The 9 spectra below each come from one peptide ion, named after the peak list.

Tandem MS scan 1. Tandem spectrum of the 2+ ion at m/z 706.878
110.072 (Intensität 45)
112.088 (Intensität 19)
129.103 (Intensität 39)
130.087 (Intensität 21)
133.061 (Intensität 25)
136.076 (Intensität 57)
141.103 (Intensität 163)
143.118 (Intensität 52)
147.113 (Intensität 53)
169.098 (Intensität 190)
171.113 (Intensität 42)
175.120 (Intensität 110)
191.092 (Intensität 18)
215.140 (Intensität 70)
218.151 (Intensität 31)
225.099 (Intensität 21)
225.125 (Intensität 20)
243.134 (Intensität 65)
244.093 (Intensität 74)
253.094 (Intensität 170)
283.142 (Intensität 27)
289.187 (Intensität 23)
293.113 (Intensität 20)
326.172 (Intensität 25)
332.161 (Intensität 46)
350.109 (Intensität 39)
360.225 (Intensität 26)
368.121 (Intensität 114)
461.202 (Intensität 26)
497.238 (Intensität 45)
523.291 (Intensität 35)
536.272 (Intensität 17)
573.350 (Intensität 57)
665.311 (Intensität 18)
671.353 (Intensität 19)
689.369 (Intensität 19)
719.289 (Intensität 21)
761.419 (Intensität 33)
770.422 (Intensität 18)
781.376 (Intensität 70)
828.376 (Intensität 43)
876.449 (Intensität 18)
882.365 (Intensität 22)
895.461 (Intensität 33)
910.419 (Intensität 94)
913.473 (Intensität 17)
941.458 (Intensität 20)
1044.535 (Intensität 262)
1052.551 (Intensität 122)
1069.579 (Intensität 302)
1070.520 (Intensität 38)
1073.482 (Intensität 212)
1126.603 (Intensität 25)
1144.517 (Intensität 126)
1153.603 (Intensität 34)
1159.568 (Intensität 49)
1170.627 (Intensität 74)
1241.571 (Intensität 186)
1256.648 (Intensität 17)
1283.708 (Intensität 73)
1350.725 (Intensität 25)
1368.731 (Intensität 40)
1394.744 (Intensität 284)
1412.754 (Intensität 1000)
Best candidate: ELTPGQVDELRR
Estimated confidence: good
Other possibilities: -
Theoretical neutral mass: 1411.7419 Da
Explained intensity: 39%
Neutral mass: 1411.741 Da
Residues whose order the peaks leave open: P4-D8, E9-R11
Fragment ions:
112.088: R-17 immonium
175.120: y1
215.140: a2
225.125: b2-18
243.134: b2
326.172: b3-18
573.350: y4
671.353: y5-17
770.422: y6-17
1052.551: y9-17
1069.579: y9
1153.603: y10-17
1170.627: y10
1283.708: y11
1412.754: prec

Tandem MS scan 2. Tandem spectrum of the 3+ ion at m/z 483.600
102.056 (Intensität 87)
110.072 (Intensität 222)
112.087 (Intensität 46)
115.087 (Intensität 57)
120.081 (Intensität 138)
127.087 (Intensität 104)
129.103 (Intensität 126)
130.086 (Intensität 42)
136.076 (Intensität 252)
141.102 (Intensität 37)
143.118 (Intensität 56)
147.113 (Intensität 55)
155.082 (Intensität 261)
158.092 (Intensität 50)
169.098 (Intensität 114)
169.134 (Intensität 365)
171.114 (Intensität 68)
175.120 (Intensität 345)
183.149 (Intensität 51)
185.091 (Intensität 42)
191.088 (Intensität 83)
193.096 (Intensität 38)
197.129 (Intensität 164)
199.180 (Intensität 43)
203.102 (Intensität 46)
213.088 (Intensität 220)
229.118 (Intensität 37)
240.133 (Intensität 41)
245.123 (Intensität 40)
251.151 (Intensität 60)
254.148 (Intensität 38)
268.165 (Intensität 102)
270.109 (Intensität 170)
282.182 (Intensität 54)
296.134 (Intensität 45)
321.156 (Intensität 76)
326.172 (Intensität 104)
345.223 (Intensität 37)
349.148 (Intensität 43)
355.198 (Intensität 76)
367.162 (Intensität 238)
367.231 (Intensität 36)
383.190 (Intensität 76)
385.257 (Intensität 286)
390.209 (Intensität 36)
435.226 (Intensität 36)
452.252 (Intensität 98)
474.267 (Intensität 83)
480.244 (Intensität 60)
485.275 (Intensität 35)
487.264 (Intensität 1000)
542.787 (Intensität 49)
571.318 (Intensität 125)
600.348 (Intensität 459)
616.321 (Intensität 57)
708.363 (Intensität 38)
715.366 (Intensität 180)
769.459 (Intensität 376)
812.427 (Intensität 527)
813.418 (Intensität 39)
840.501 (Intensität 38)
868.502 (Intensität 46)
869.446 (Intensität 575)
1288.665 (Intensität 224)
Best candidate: ASHILADLGPEAVR
Estimated confidence: good
Other possibilities: -
Theoretical neutral mass: 1447.7783 Da
Explained intensity: 12%
Neutral mass: 1447.778 Da
Residues whose order the peaks leave open: A1-H3, I4-D7, L8-G9, A12-V13
Fragment ions:
102.056: E immonium
110.072: H immonium
112.087: R-17 immonium
158.092: y1-17
175.120: y1
296.134: b3
345.223: y3
474.267: y4
571.318: y5
708.363: b7

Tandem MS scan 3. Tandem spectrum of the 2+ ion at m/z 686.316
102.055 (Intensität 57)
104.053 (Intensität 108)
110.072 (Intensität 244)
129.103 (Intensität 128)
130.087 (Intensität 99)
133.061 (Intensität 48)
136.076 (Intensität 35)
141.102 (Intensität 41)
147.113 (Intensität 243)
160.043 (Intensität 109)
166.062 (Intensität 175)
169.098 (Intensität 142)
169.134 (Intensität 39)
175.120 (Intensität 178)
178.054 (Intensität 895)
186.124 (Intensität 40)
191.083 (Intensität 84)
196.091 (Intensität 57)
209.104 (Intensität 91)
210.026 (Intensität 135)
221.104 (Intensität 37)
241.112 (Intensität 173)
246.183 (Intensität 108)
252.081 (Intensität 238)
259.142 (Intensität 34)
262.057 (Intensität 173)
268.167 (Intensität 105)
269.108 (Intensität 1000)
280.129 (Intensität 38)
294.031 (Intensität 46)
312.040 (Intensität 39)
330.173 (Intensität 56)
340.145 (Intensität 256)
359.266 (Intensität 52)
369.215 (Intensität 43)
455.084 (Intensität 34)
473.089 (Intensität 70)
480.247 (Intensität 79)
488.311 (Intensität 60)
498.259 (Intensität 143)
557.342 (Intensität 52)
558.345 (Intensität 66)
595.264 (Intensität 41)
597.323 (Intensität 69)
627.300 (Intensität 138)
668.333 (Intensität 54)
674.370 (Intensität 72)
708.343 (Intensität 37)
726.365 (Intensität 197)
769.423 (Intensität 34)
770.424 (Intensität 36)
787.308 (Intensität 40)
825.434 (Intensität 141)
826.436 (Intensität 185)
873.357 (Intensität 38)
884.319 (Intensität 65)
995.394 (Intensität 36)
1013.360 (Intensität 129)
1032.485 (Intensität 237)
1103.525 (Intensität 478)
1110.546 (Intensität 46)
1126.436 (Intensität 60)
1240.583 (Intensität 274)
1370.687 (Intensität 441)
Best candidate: MHAGADDADELVK
Estimated confidence: firm
Other possibilities: -
Theoretical neutral mass: 1370.6136 Da
Explained intensity: 45%
Neutral mass: 1370.617 Da
Residues whose order the peaks leave open: G4-D7, A8-D9
Fragment ions:
102.055: E immonium
104.053: M immonium
110.072: H immonium
129.103: y1-18
130.087: y1-17
147.113: y1
209.104: int HA
241.112: a2
246.183: y2
269.108: b2
340.145: b3
359.266: y3
488.311: y4
674.370: y6
884.319: b9
1013.360: b10
1032.485: y10
1103.525: y11
1126.436: b11
1240.583: y12

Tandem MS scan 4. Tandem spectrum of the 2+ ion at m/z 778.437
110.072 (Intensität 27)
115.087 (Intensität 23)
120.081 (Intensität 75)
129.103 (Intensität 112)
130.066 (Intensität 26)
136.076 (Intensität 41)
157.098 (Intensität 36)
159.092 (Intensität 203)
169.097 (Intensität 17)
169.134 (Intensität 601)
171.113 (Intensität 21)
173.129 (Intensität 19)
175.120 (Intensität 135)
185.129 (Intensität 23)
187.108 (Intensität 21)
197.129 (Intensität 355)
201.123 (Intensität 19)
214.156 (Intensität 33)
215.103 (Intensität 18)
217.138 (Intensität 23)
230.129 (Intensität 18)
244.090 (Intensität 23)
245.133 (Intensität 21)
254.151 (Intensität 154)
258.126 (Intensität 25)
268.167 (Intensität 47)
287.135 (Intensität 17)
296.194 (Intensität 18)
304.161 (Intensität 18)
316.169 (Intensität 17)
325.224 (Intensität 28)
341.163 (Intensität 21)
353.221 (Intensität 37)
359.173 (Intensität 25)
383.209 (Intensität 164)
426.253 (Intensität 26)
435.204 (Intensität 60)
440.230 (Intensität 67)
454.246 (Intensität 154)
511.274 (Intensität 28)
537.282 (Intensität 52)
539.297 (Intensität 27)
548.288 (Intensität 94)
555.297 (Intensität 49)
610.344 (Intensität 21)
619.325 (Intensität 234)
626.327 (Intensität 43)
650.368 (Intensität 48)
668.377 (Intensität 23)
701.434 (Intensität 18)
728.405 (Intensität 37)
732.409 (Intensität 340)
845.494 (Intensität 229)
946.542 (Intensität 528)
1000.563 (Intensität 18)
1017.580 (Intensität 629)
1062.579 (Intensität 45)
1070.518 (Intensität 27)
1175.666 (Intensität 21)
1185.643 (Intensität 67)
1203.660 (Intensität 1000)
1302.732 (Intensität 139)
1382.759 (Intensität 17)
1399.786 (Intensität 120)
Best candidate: GVPVWATLIALMER
Estimated confidence: firm
Other possibilities: -
Theoretical neutral mass: 1554.8592 Da
Explained intensity: 87%
Neutral mass: 1554.859 Da
Residues whose order the peaks leave open: G1-V2
Fragment ions:
129.103: a2
157.098: b2
159.092: W immonium
169.134: int VP-28
175.120: y1
185.129: int IA
197.129: int VP
217.138: int LM-28
230.129: int WA-28
245.133: int LM
254.151: b3
258.126: int WA
287.135: y2-17
304.161: y2
316.169: int ALM
325.224: a4
341.163: int WAT-18
353.221: b4
359.173: int WAT
383.209: int PVW
435.204: y3
454.246: int PVWA
539.297: b5
548.288: y4
555.297: int PVWAT
619.325: y5
668.377: int PVWATL
732.409: y6
845.494: y7
946.542: y8
1017.580: y9
1185.643: y10-18
1203.660: y10
1302.732: y11
1382.759: y12-17
1399.786: y12

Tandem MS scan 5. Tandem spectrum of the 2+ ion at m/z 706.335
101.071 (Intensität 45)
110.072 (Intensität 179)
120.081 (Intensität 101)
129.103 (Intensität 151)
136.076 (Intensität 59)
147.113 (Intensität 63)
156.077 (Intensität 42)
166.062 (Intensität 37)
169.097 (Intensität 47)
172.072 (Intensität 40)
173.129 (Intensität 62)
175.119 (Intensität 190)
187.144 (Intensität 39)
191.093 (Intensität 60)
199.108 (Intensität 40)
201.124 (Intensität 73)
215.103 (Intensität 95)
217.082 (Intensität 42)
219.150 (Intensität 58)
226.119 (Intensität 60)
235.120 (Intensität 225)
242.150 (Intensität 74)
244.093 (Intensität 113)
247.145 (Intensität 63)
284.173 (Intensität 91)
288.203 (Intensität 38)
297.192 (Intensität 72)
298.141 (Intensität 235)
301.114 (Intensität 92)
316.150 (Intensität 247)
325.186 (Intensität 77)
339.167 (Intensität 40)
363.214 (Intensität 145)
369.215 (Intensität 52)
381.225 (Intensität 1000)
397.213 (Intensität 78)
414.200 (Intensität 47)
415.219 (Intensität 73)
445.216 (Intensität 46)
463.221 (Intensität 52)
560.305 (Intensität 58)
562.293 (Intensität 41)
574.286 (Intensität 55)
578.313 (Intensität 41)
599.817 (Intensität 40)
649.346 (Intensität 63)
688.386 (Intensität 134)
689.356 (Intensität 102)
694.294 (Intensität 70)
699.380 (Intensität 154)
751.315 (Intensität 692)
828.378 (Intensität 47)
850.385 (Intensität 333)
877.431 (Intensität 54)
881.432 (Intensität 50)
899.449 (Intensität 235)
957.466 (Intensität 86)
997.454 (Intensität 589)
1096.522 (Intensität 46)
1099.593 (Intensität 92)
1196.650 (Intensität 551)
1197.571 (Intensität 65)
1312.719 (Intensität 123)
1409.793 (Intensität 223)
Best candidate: VDTVFVGSC[Carbamidomethyl]TNGR
Estimated confidence: firm
Other possibilities: -
Theoretical neutral mass: 1410.6562 Da
Explained intensity: 35%
Neutral mass: 1410.655 Da
Residues whose order the peaks leave open: V1-D2, S8-G12
Fragment ions:
120.081: F immonium
175.119: y1
215.103: b2
298.141: b3-18
316.150: b3
397.213: b4-18
415.219: b4
463.221: int DTVF
562.293: b5
694.294: y6
751.315: y7
850.385: y8
997.454: y9
1096.522: y10
1197.571: y11

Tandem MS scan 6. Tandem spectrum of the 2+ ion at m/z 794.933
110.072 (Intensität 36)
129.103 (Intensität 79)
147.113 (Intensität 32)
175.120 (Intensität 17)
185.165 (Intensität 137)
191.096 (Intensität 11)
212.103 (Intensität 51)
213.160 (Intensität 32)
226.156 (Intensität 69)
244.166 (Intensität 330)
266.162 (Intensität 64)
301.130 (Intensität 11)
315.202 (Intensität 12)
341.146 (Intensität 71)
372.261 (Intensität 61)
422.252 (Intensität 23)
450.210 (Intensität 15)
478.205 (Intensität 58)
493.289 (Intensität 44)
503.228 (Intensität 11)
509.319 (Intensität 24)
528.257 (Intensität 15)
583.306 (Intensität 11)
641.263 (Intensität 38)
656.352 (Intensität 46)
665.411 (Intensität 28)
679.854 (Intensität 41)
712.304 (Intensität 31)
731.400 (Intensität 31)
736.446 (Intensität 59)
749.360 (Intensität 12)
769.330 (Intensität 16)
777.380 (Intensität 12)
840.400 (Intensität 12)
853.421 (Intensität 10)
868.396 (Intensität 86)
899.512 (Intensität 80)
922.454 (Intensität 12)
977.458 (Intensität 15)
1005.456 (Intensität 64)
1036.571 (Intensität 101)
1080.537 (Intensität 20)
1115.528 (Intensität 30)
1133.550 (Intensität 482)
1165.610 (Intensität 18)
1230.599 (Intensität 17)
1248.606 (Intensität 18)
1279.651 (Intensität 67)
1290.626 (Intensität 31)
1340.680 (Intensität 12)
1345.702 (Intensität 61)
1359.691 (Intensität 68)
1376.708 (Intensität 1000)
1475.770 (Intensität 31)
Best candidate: LVPNEHYAGVHKPK
Estimated confidence: firm
Other possibilities: -
Theoretical neutral mass: 1587.8522 Da
Explained intensity: 72%
Neutral mass: 1587.851 Da
Residues whose order the peaks leave open: G9-V10
Fragment ions:
110.072: H immonium
129.103: y1-18
147.113: y1
185.165: a2
212.103: int PN
213.160: b2
226.156: y2-18
244.166: y2
266.162: int HK
301.130: int HY
341.146: int PNE
372.261: y3
422.252: int GVHK
478.205: int PNEH
509.319: y4
583.306: y10^2
641.263: int PNEHY
665.411: y6
679.854: y12-18^2
712.304: int PNEHYA
736.446: y7
853.421: b7
899.512: y8
1036.571: y9
1165.610: y10
1279.651: y11
1345.702: b12
1359.691: y12-17
1376.708: y12
1475.770: y13

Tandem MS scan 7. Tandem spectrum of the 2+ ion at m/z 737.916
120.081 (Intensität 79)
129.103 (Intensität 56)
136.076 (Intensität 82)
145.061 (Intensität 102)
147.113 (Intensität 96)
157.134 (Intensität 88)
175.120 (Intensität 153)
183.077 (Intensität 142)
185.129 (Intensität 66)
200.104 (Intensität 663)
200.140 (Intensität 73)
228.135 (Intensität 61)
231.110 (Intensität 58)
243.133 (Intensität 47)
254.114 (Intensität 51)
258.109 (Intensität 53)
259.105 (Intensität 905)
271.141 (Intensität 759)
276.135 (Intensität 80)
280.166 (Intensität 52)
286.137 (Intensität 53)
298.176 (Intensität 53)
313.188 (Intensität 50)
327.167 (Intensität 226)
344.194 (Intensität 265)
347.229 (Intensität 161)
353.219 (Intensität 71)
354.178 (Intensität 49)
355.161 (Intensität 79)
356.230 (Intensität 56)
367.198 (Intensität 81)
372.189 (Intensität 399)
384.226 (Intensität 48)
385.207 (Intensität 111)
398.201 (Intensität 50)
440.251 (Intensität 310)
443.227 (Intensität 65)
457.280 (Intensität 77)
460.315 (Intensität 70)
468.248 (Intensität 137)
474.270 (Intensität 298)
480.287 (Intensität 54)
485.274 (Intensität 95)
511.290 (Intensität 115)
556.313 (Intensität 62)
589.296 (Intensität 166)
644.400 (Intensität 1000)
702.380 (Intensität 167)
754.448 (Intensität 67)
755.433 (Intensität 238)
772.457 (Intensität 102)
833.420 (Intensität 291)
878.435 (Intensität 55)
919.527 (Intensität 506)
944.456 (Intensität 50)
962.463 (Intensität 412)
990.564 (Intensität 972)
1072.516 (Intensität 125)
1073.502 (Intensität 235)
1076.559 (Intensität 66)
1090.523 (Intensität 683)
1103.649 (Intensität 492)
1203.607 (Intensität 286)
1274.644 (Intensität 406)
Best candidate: SGNLLAFQPSLSLK
Estimated confidence: firm
Other possibilities: -
Theoretical neutral mass: 1473.8191 Da
Explained intensity: 51%
Neutral mass: 1473.817 Da
Residues whose order the peaks leave open: S1-G2, P9-S10, S12-L13
Fragment ions:
120.081: F immonium
129.103: y1-18
145.061: b2
147.113: y1
157.134: int LA-28
185.129: int LA
200.140: int NL-28
228.135: int NL
231.110: a3
259.105: b3
276.135: int FQ
280.166: int PSL-18
298.176: int PSL
344.194: a4
347.229: y3
354.178: b4-18
355.161: b4-17
372.189: b4
385.207: int PSLS
457.280: a5
460.315: y4
468.248: b5-17
485.274: b5
556.313: b6
644.400: y6
754.448: y7-18
755.433: y7-17
772.457: y7
919.527: y8
990.564: y9
1103.649: y10

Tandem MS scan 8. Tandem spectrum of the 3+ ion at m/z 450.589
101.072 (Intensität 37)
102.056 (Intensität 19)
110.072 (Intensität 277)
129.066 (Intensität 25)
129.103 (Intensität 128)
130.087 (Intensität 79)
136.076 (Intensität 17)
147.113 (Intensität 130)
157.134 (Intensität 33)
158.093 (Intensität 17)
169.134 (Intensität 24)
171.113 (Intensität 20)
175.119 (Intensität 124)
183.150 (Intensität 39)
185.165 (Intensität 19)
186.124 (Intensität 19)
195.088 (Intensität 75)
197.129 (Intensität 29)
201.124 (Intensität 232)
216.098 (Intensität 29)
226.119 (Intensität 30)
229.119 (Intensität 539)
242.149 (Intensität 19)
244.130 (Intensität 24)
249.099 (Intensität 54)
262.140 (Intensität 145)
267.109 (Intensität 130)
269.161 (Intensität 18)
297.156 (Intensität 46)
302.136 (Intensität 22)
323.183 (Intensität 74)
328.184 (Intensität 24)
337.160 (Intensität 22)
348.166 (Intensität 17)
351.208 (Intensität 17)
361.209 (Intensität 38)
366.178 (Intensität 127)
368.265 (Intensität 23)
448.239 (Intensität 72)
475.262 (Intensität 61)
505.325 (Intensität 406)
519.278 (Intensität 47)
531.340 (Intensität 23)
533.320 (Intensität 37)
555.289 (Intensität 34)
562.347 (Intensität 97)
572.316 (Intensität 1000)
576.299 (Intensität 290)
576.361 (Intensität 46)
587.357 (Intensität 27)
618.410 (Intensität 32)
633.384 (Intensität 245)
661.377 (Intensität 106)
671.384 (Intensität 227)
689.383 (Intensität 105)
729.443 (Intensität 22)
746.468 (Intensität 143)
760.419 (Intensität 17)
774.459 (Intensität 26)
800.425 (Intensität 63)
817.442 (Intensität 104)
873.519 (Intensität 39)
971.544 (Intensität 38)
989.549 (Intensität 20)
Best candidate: HGKPIGALGASVDK
Estimated confidence: firm
Other possibilities: -
Theoretical neutral mass: 1348.7463 Da
Explained intensity: 44%
Neutral mass: 1348.745 Da
Residues whose order the peaks leave open: H1-G2, P4-I5
Fragment ions:
110.072: H immonium
129.103: y1-18
130.087: y1-17
147.113: y1
195.088: b2
216.098: int GAS
242.149: int IGA
244.130: y2-18
262.140: y2
302.136: int SVD
323.183: b3
361.209: y3
448.239: y4
505.325: a5
519.278: y5
533.320: b5
576.299: y6
633.384: a7
661.377: b7
689.383: y7
746.468: a8
760.419: y8
774.459: b8
817.442: y9
971.544: b11-18
989.549: b11

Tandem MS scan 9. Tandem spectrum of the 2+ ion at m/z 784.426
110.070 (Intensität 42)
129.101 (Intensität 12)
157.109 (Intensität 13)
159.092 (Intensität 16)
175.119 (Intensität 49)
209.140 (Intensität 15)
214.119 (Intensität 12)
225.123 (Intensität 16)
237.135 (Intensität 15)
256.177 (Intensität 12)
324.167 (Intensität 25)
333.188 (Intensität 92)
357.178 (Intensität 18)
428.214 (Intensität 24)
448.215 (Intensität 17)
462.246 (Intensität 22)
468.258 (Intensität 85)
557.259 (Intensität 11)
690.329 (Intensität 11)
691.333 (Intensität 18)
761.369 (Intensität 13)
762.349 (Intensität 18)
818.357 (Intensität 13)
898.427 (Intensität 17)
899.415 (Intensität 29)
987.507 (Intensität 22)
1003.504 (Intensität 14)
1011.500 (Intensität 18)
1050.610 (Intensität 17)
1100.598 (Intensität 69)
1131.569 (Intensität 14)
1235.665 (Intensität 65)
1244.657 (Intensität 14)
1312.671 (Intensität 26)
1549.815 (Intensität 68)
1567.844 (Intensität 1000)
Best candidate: RVPDLPLVTEDGTR
Estimated confidence: good
Other possibilities: -
Theoretical neutral mass: 1566.8366 Da
Explained intensity: 75%
Neutral mass: 1566.837 Da
Residues whose order the peaks leave open: R1-V2, P3-D4, P6-E10, G12-T13
Fragment ions:
157.109: y1-18
175.119: y1
256.177: b2
333.188: y3
448.215: y4
468.258: b4
987.507: y9
1100.598: y10
1235.665: b11
1312.671: y12
1567.844: prec

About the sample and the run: Derived from Streptomyces rimosus subsp. rimosus. Glass-bead lysis in ammonium bicarbonate, trifluoroethanol, DTT/iodoacetamide, trypsin digestion, SepPak cleanup; nanoLC C18 67 min gradient on Q Exactive Plus, data-dependent top 10 HCD; MaxQuant label-free quantification. Proteolysis was carried out with trypsin. Fragment m/z values are singly charged equivalents where a charge could be assigned, and as recorded otherwise.